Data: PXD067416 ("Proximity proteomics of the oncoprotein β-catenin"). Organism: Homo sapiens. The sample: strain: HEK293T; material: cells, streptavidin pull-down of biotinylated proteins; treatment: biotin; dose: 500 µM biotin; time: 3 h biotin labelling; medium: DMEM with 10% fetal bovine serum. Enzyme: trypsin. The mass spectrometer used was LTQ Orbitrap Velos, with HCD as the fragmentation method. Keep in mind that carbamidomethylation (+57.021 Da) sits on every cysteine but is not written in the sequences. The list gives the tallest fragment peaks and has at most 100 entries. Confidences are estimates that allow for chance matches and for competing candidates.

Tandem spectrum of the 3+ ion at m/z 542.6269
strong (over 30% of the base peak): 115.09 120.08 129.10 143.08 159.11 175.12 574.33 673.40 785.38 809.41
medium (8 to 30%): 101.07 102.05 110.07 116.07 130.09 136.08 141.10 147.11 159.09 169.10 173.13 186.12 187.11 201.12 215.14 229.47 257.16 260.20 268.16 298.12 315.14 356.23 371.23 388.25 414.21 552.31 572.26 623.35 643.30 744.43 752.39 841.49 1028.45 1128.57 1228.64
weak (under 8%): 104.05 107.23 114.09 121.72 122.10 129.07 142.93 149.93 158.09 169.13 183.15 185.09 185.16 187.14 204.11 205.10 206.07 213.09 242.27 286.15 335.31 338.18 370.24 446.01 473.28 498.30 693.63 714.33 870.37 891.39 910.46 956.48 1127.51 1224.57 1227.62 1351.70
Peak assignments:
| m/z | ion |
|---|---|
| 147.11 | y1 +K |
| 260.20 | y2 +L |
| 388.25 | y3 +Q |
| 574.33 | y4 +W |
| 673.40 | y5 +V |
| 744.43 | y6 +A |
| 841.49 | y7 +P |
| 1128.57 | y10 +GDD |
| 1227.62 | y11 +V |
| 143.08 | b2 +AA |
| 498.30 | b6 |
| 785.38 | b9 +GDD |
| 129.10 | y1-H2O |
| 130.09 | y1-NH3 |
| 370.24 | y3-H2O |
| 371.23 | y3-NH3 |
| 115.09 | a2 |
| 186.12 | a3 |
| 257.16 | int(AGK) |
| 268.16 | int(PAV) |
| 356.23 | int(AGKV) |
| 414.21 | int(VWQ) |
| 101.07 | immonium Q |
| 159.09 | immonium W |
Plausible peptides:
1. AAAGKVGDDPAVWQLK (99%)
Mods: none
Molecular formula: C73H116N20O22
Bonds covered: 10 of 15
Protein match: Talin-1 (TLN1, Q9Y490)
Residues: 2100-2115
Species: Homo sapiens